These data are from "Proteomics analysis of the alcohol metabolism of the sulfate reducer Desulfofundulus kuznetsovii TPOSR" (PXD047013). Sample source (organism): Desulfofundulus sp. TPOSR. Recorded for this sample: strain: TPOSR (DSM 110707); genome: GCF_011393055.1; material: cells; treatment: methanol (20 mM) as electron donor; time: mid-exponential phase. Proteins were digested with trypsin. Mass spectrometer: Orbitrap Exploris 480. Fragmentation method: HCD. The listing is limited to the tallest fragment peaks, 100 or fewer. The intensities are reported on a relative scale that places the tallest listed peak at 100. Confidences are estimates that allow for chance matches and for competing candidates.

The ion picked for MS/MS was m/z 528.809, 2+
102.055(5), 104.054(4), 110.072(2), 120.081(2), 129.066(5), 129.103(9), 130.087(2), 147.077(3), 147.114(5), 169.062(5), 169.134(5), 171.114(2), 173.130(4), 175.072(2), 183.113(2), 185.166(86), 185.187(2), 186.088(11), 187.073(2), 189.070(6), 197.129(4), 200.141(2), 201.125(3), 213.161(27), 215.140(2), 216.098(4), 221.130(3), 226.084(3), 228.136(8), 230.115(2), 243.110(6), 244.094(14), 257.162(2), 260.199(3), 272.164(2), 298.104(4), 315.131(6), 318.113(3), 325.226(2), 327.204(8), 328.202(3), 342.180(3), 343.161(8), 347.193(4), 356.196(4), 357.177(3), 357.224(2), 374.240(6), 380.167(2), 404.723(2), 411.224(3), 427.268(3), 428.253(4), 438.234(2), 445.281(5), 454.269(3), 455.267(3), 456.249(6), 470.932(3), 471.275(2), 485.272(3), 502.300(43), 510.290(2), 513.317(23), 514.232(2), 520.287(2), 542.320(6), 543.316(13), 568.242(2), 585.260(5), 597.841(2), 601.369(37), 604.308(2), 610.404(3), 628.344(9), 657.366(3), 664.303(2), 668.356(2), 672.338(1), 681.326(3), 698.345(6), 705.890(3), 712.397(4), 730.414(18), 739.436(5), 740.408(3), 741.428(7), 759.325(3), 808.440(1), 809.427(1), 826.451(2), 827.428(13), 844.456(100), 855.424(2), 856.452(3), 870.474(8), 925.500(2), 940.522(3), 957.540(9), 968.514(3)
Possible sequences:
1. VINEVGANIK | very high
Elemental formula: C46H81N13O15
Intensity explained: 68%
Backbone bonds with an ion: 9 of 9
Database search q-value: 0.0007
Measured neutral mass: 1055.603 Da
Order taken from the database: none
Labelled peaks: [(102.055, "imm E"), (129.066, "int. GA"), (129.103, "y1-H2O"), (130.087, "y1-NH3"), (147.114, "y1"), (185.166, "a2"), (186.088, "int. AN"), (200.141, "int. IN-CO"), (213.161, "b2"), (216.098, "int. NE-CO"), (226.084, "int. NE-H2O"), (228.136, "int. IN"), (243.110, "int. GAN"), (244.094, "int. NE"), (260.199, "y2"), (327.204, "b3"), (342.180, "int. VGAN"), (343.161, "int. NEV"), (356.196, "int. GANI"), (357.177, "int. INE"), (374.240, "y3"), (427.268, "y4-H2O"), (428.253, "y4-NH3"), (438.234, "b4-H2O"), (445.281, "y4"), (456.249, "b4"), (485.272, "y5-NH3"), (502.300, "y5"), (601.369, "y6"), (712.397, "y7-H2O"), (730.414, "y7"), (826.451, "y8-H2O"), (827.428, "y8-NH3"), (844.456, "y8"), (940.522, "y9-NH3"), (957.540, "y9")]